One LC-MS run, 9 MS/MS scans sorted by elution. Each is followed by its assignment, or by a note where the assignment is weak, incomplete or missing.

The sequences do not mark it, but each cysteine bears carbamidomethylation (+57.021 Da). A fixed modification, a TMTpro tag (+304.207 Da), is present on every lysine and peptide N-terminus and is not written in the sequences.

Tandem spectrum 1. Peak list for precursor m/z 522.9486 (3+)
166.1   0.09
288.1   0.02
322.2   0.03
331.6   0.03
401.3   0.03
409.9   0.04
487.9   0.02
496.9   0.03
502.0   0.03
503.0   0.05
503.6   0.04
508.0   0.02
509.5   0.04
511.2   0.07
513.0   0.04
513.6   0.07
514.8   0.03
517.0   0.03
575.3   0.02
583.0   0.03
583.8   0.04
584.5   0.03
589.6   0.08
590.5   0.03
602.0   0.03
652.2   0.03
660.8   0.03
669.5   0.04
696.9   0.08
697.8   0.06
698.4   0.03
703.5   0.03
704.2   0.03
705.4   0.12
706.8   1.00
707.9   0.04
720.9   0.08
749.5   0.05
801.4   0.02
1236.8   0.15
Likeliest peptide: AAQSSPAFGDRR
Posterior probability: 0.99
Calculated mass: 1565.8235 Da
Explained intensity: 19%
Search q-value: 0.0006
Source protein: Delta-aminolevulinic acid dehydratase (Alad, P10518)
Measured neutral mass: 1565.824 Da
Residues the ladder does not order: A1-Q3, P6-F8, G9-D10
Labelled peaks:
166.1: y2++
409.9: y7++
487.9: y9-H2O++
496.9: y9++
503.6: y4
696.9: b11++
703.5: y6-H2O
749.5: b5
1236.8: b10

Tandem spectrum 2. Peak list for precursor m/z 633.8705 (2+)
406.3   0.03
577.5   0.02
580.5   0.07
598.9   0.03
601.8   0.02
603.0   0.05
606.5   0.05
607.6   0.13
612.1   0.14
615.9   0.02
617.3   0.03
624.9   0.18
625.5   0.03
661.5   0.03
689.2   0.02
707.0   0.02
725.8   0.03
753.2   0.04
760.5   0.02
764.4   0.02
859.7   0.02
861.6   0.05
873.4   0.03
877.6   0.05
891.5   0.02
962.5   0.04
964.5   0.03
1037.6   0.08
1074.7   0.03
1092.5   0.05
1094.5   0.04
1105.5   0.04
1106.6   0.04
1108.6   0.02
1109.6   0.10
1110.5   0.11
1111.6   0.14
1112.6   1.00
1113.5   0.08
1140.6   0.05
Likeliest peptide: TTVGTLSQR
Posterior probability: 0.90
Calculated mass: 1265.7264 Da
Explained intensity: 17%
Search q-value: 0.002
Source protein: 26S proteasome non-ATPase regulatory subunit 7 (Psmd7, P26516)
Measured neutral mass: 1265.726 Da
Residues the ladder does not order: G4-T5, Q8-R9
Labelled peaks:
406.3: b1
606.5: b3
624.9: precursor-H2O++
661.5: y6
760.5: y7
764.4: b5
859.7: b6-H2O
861.6: y8
877.6: b6
964.5: b7
1074.7: b8-H2O

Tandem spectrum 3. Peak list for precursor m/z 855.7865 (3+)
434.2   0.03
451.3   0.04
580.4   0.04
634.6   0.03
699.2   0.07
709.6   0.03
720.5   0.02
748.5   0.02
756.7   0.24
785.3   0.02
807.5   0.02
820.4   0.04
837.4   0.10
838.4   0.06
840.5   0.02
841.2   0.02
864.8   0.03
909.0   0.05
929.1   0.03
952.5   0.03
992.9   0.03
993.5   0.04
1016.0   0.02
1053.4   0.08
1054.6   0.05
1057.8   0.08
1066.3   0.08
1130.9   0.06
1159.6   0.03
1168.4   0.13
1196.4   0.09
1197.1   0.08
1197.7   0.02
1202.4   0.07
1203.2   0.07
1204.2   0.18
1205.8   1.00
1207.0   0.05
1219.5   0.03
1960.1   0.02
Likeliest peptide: ETN(+0.98)VSKEDTDQEEK
Posterior probability: 0.80
Measured neutral mass: 2564.338 Da
Labelled peaks:
451.3: y1
580.4: y2
699.2: b7++
709.6: y3
756.7: b8++
807.5: b9++
820.4: y4-NH3
837.4: y4
838.4: y4 iso1
864.8: b10++
909.0: y10++
929.1: b11++
952.5: y5
993.5: b12++
1016.0: y12++
1053.4: y6
1054.6: y6 iso1
1066.3: y13++
1168.4: y7

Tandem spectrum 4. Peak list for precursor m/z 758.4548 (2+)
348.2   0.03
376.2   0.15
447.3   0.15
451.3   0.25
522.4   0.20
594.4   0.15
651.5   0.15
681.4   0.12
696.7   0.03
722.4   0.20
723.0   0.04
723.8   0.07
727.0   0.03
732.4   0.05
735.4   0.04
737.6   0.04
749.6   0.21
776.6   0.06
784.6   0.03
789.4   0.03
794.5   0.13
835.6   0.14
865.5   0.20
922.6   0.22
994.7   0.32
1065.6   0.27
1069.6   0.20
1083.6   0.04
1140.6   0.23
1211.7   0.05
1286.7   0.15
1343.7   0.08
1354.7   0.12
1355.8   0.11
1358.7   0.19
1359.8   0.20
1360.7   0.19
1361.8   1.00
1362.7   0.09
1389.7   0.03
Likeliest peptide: AAFSLAEAK
Posterior probability: 0.99
Calculated mass: 1514.8954 Da
Explained intensity: 56%
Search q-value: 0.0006
Source protein: V-type proton ATPase subunit D (Atp6v1d, P57746)
Measured neutral mass: 1514.895 Da
Residues the ladder does not order: none
Labelled peaks:
348.2: a1
376.2: b1
447.3: b2
451.3: y1
522.4: y2
594.4: b3
651.5: y3
681.4: b4
722.4: y4
749.6: precursor-H2O++
776.6: b5-H2O
794.5: b5
835.6: y5
865.5: b6
922.6: y6
994.7: b7
1065.6: b8
1069.6: y7
1140.6: y8

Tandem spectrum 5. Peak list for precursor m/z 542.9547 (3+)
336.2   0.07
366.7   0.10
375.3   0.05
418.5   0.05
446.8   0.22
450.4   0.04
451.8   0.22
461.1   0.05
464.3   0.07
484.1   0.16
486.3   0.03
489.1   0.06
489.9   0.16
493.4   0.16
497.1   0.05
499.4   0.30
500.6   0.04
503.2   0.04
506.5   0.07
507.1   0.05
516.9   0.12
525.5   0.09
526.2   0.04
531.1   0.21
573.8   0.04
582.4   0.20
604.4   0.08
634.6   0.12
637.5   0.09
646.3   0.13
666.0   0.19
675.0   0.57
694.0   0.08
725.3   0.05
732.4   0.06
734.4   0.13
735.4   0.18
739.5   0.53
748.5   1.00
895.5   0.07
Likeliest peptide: LADQCTGLQGFL
Posterior probability: 0.90
Calculated mass: 1625.8408 Da
Explained intensity: 62%
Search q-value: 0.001
Measured neutral mass: 1625.842 Da
Residues the ladder does not order: A2-D3, T6-L8
Labelled peaks:
336.2: y3
366.7: b4++
418.5: b1
446.8: b5++
464.3: y4
516.9: b7-H2O++
582.4: b8++
604.4: b3
637.5: b9-H2O++
646.3: b9++
666.0: b10-H2O++
675.0: b10++
732.4: b4
735.4: y7
739.5: b11-H2O++
748.5: b11++
895.5: y8

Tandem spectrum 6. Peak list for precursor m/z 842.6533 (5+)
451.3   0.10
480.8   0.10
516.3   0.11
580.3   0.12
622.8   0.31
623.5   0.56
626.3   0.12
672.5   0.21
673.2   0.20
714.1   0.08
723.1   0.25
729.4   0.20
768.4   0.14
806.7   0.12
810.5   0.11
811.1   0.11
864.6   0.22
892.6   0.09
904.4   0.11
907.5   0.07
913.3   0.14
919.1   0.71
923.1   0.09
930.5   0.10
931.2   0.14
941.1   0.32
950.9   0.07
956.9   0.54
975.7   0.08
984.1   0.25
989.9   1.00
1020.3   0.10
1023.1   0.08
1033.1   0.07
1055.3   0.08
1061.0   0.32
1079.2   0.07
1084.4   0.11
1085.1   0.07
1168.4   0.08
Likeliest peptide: VSVEQIANVVLYSSDYYVKPVASEETQEK plus a sodium ion in place of a proton (+21.982 Da), site not determined
Posterior probability: 0.40
Measured neutral mass: 4208.230 Da
Labelled peaks:
451.3: y1
480.8: y5++ or b6++
580.3: y2

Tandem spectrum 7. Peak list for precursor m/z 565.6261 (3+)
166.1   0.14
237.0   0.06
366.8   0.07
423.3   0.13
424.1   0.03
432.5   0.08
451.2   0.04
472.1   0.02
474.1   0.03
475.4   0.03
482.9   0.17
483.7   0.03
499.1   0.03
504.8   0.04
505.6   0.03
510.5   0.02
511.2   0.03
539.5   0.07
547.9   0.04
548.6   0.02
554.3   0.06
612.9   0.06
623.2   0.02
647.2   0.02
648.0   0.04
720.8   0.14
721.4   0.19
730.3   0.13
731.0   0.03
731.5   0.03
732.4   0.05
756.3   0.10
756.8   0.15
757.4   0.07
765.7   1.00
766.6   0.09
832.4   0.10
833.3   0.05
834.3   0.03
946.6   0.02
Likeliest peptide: LSASSLTMESFAF
Posterior probability: 0.90
Calculated mass: 1693.8558 Da
Explained intensity: 64%
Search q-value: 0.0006
Source protein: Heterogeneous nuclear ribonucleoprotein U (Hnrnpu, Q8VEK3)
Measured neutral mass: 1693.856 Da
Residues the ladder does not order: L1-L6, M8-E9, S10-F11
Labelled peaks:
166.1: y1
237.0: y2
423.3: b6-H2O++
432.5: b6++
482.9: b7++
612.9: b9++
720.8: b11-H2O++
730.3: b11++
732.4: b5-H2O
756.3: b12-H2O++
765.7: b12++
832.4: y7
833.3: y7 iso1
946.6: b7-H2O

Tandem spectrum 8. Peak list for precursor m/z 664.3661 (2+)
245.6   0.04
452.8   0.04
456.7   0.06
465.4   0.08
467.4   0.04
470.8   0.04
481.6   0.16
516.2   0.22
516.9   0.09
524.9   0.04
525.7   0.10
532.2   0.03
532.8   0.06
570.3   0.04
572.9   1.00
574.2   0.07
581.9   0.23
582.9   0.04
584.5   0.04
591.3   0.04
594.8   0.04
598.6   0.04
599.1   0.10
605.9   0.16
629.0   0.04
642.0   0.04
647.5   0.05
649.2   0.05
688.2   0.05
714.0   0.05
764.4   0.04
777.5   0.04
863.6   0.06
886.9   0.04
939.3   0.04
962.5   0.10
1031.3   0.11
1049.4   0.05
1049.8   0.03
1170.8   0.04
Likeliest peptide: CIADVVSLF
Posterior probability: 0.85
Calculated mass: 1326.7178 Da
Explained intensity: 7%
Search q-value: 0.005
Source protein: Vacuolar protein sorting-associated protein 28 homolog (Vps28, Q9D1C8)
Measured neutral mass: 1326.718 Da
Residues the ladder does not order: C1-D4, L8-F9
Labelled peaks:
465.4: y4 or b1
764.4: b4
962.5: b6
1049.8: b7

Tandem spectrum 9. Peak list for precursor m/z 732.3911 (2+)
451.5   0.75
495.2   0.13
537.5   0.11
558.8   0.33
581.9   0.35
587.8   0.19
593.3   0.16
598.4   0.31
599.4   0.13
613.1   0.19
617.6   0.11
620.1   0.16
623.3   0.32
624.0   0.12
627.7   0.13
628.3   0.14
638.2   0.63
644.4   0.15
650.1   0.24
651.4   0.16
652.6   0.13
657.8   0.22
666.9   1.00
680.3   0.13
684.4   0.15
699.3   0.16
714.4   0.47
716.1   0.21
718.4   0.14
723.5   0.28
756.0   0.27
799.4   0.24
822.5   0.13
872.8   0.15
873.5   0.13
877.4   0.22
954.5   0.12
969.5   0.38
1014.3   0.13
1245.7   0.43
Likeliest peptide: FALEGFFESL
Posterior probability: 0.80
Measured neutral mass: 1462.768 Da
Labelled peaks:
495.2: y4
699.3: y6
723.5: precursor-H2O++
822.5: b5
969.5: b6
1245.7: b8

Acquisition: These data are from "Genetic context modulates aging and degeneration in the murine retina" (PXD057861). The sample material stems from Mus musculus. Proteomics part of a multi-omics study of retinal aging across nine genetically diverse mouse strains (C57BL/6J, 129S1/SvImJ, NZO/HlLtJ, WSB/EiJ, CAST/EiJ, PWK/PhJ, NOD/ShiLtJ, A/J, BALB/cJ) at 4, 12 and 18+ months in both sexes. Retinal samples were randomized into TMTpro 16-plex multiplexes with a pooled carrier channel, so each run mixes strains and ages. Sample details: material: retina; mixed conditions: nine mouse strains at 4, 12 and 18 months, both sexes, plus pooled carrier channel. Cleavage enzyme: trypsin. Which instrument and fragmentation? Orbitrap Eclipse and CID. MS2 resolution: low (0.5 m/z tolerance).